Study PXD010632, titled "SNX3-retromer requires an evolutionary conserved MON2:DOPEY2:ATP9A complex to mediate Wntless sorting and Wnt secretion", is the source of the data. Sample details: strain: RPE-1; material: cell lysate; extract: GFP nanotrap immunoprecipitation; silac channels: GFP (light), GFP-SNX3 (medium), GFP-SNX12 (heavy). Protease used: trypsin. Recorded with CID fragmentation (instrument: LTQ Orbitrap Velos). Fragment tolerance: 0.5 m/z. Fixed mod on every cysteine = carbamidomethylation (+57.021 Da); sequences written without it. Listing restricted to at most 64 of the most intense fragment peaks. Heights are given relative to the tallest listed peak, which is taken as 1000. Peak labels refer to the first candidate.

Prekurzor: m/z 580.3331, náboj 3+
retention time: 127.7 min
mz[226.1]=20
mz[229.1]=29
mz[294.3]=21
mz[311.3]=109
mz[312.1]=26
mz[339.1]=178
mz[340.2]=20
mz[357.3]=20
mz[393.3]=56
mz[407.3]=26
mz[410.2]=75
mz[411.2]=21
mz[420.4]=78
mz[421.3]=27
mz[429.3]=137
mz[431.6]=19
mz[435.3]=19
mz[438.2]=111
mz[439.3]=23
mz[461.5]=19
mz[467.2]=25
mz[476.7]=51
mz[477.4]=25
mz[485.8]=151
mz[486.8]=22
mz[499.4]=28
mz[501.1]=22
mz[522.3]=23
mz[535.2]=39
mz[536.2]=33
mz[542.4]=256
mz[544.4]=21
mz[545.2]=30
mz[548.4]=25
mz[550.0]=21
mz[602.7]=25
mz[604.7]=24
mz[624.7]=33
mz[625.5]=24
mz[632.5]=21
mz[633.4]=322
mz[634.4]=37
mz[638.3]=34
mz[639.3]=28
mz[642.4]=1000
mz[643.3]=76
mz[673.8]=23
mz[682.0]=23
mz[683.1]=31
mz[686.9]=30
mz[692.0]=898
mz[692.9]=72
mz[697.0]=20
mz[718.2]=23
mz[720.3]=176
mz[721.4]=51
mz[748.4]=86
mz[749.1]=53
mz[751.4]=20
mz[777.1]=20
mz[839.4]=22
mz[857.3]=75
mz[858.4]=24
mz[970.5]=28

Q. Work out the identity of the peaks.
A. [(294.3, "y2"), (339.1, "b3-H2O"), (407.3, "y3"), (429.3, "y7++"), (438.2, "b4-H2O"), (439.3, "b4-H2O 13C"), (485.8, "y8++"), (542.4, "y9++"), (633.4, "y5"), (634.4, "y5 13C"), (642.4, "y11++"), (692.0, "y12++"), (720.3, "y6"), (721.4, "y6 13C"), (748.4, "y13++"), (857.3, "y7"), (858.4, "y7 13C"), (970.5, "y8")]

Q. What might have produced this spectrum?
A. ENIVEAIIHSPELIR(+6) (almost certain)

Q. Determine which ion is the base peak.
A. m/z 642.4 is identified as y11++, representing the last 11 residues (EAIIHSPELIR), charge 2+.

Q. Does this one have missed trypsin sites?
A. Missed cleavages: none.

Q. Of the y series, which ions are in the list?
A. y2, y3, y5, y6, y7, y8, y9, y11, y12 and y13.

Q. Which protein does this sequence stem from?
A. Importin-7 (IPO7, O95373), residues 93 to 107.